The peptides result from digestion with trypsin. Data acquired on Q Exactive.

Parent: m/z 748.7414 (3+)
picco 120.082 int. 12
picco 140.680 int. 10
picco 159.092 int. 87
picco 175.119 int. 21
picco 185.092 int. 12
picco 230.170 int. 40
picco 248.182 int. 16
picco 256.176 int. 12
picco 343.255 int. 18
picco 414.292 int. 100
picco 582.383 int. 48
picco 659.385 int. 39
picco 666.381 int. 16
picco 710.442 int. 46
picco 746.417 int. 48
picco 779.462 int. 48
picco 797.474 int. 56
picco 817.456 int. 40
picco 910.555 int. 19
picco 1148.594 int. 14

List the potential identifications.
* (tmt)-LAPAQSLWTTEASGSVQLR, high

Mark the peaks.
175.119 -> y1 | 659.385 -> y6 | 746.417 -> y7 | 817.456 -> y8 | 1148.594 -> y11 | 343.255 -> b1 | 414.292 -> b2 | 582.383 -> b4 | 710.442 -> b5 | 797.474 -> b6 | 910.555 -> b7 | 779.462 -> b6-H2O | 159.092 -> immonium W | 230.170 -> intact tag

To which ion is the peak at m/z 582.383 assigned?
The signal at m/z 582.383 corresponds to b4, namely the first 4 residues (LAPA), charge 1+.